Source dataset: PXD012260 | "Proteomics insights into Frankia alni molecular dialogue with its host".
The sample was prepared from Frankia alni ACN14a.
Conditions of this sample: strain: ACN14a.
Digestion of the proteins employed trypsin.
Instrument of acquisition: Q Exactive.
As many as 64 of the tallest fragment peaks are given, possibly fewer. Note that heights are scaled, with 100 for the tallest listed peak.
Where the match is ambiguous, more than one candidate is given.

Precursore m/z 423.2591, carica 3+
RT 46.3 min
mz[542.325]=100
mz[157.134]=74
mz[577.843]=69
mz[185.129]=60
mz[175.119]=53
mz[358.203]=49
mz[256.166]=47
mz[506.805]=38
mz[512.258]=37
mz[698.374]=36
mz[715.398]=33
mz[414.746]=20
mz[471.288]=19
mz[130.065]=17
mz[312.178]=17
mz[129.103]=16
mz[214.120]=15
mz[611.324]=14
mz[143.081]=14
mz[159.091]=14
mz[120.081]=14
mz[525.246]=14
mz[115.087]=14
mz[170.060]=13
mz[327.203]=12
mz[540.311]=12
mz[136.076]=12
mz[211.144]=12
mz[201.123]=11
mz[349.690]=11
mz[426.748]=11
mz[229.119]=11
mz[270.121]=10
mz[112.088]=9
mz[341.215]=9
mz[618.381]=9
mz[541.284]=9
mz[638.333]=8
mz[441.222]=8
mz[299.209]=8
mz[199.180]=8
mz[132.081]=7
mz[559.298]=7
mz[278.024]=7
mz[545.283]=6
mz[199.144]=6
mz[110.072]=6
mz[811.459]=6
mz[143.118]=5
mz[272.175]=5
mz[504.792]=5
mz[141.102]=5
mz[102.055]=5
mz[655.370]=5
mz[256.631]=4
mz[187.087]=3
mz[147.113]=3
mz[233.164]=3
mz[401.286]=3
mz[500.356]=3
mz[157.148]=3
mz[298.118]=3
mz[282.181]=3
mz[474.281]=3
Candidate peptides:
  LAAALLPWTRR (prob. 99%)
Precursor error: -0.5 ppm
Intensity explained: 67%
Bond coverage: 7 of 10
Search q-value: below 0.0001
Protein: Glutathionylspermidine synthase pre-ATP-grasp-like domain-containing protein (FRAAL4660, Q0RGT4)
Protein positions: 314-324
Taxon: Frankia alni
Measured neutral mass: 1266.755 Da
Peak assignments: 112.088 = immonium R-NH3 | 115.087 = internal AA-CO | 143.081 = internal AA | 157.134 = a2 | 159.091 = immonium W | 175.119 = y1 | 185.129 = b2 | 211.144 = internal LP | 214.120 = internal AAA | 256.166 = b3 | 299.209 = a4 | 327.203 = b4 | 349.690 = y5-NH3++ | 358.203 = y5++ | 414.746 = y6++ | 471.288 = y7++ | 506.805 = y8++ | 541.284 = internal PWTR | 542.325 = y9++ | 577.843 = y10++ | 698.374 = y5-NH3 | 715.398 = y5 | 811.459 = y6-NH3